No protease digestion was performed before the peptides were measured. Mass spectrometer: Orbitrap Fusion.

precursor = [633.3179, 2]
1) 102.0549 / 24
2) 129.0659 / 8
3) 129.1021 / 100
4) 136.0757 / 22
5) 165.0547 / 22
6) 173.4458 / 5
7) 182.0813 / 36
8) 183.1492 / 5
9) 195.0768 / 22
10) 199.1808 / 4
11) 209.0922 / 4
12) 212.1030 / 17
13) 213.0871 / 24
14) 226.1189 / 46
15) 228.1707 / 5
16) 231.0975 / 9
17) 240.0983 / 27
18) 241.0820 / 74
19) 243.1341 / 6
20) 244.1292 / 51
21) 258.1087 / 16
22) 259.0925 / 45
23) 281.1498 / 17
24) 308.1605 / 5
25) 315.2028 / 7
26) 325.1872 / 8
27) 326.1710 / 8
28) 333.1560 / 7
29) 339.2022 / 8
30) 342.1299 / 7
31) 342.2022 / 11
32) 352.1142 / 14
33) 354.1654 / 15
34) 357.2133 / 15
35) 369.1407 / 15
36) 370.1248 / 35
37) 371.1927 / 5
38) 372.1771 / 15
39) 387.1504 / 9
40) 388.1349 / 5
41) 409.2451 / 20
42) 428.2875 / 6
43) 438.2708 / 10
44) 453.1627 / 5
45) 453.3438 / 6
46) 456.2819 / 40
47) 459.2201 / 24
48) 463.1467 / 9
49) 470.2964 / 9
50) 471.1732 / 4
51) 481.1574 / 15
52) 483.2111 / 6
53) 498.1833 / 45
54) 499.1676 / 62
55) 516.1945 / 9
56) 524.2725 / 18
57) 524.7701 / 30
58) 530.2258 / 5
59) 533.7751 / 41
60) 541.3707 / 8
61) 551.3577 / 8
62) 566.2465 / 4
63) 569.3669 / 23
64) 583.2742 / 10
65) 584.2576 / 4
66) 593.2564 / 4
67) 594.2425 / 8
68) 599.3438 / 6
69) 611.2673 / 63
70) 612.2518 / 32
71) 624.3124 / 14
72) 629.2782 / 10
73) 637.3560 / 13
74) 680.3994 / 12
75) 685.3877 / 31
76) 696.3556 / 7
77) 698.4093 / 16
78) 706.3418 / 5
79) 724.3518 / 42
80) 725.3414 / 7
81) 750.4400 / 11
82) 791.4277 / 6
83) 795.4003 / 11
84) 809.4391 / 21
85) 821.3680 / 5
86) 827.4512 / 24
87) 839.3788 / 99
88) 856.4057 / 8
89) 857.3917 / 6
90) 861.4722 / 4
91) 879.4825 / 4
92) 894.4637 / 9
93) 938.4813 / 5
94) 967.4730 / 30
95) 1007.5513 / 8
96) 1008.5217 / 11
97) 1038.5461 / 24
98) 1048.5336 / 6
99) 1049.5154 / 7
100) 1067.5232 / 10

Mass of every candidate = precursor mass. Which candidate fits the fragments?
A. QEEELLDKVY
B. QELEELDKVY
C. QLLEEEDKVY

A fits best. Looking at matched b and y ions, we get 13 for A, 10 for B and 5 for C.

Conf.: almost certain, 99%
Peak labels: 102.0549 -> imm(E) | 136.0757 -> imm(Y) | 182.0813 -> y(1) | 228.1707 -> internal-KV | 240.0983 -> b(2)-H2O | 241.0820 -> b(2)-NH3 | 243.1341 -> internal-EL | 244.1292 -> internal-DK | 258.1087 -> b(2) | 281.1498 -> y(2) | 342.2022 -> internal-LLD | 357.2133 -> internal-LDK | 369.1407 -> b(3)-H2O | 370.1248 -> b(3)-NH3 | 387.1504 -> b(3) | 388.1349 -> internal-EEE | 409.2451 -> y(3) | 456.2819 -> internal-LDKV | 470.2964 -> internal-LLDK | 498.1833 -> b(4)-H2O | 499.1676 -> b(4)-NH3 | 516.1945 -> b(4) | 524.2725 -> y(4) | 533.7751 -> b(9)-H2O++ | 611.2673 -> b(5)-H2O | 612.2518 -> b(5)-NH3 | 624.3124 -> precursor-H2O++ | 629.2782 -> b(5) | 637.3560 -> y(5) | 724.3518 -> b(6)-H2O | 725.3414 -> b(6)-NH3 | 750.4400 -> y(6) | 839.3788 -> b(7)-H2O | 857.3917 -> b(7) | 861.4722 -> y(7)-H2O | 879.4825 -> y(7) | 967.4730 -> b(8)-H2O | 1008.5217 -> y(8) | 1067.5232 -> b(9)-NH3
Further peaks fit a co-eluting peptide: EELVERLQSY (2+), giving 259.0925 -> b(2) | 372.1771 -> b(3) | 795.4003 -> y(6) | 894.4637 -> y(7) | 1007.5513 -> y(8)